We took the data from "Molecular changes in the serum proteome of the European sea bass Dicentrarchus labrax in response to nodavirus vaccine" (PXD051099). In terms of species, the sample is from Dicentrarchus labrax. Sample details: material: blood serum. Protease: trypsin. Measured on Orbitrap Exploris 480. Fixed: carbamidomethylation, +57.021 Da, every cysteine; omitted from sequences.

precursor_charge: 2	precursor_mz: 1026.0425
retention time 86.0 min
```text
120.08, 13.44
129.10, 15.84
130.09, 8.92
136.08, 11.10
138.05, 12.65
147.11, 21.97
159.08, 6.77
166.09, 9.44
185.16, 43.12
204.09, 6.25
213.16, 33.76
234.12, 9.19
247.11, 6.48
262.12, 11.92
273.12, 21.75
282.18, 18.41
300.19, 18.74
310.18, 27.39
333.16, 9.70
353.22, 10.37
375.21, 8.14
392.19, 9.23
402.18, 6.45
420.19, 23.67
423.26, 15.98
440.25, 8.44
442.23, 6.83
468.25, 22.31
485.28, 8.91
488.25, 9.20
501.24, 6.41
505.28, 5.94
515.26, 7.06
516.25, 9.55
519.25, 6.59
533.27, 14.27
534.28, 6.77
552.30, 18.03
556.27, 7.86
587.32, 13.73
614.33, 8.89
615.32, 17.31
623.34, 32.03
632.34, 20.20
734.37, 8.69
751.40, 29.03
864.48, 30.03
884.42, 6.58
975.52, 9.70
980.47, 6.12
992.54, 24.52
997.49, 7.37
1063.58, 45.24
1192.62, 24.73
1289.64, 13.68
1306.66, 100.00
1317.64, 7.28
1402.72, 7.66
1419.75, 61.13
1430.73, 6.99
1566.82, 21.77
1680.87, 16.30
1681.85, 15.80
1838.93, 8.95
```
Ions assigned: 147.11 y1 | 310.18 y2 | 423.26 y3 | 552.30 y4 | 623.34 y5 | 751.40 y6 | 864.48 y7 | 992.54 y8 | 1063.58 y9 | 1192.62 y10 | 1306.66 y11 | 1419.75 y12 | 1566.82 y13 | 1680.87 y14 | 1838.93 y16 | 213.16 b2 | 300.19 b3 | 485.28 b5 | 632.34 b6 | 129.10 y1-H2O | 130.09 y1-NH3 | 734.37 y6-NH3 | 975.52 y8-NH3 | 1289.64 y11-NH3 | 1402.72 y12-NH3 | 282.18 b3-H2O | 353.22 b4-H2O | 468.25 b5-NH3 | 614.33 b6-H2O | 615.32 b6-NH3 | 185.16 a2 | 159.08 internal-SA | 234.12 internal-NF-CO | 262.12 internal-NF | 273.12 internal-SAN | 333.16 internal-ANF | 420.19 internal-SANF | 442.23 internal-EAQL | 120.08 F immonium | 136.08 Y immonium
Proposed peptide: VLSANFINEAQLQAELYK
Confidence in the match: confident, 99%
Modifications: none
Monoisotopic mass: 2050.0735 Da
Matched intensity: 81%
Bond coverage: 16 of 17
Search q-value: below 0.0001
Protein: Vitellogenin domain-containing protein (apobb.1, A0A8C4GX89)
Residues: 1697-1714
Protein's organism: Dicentrarchus labrax
Order not shown by the fragments: V1-L2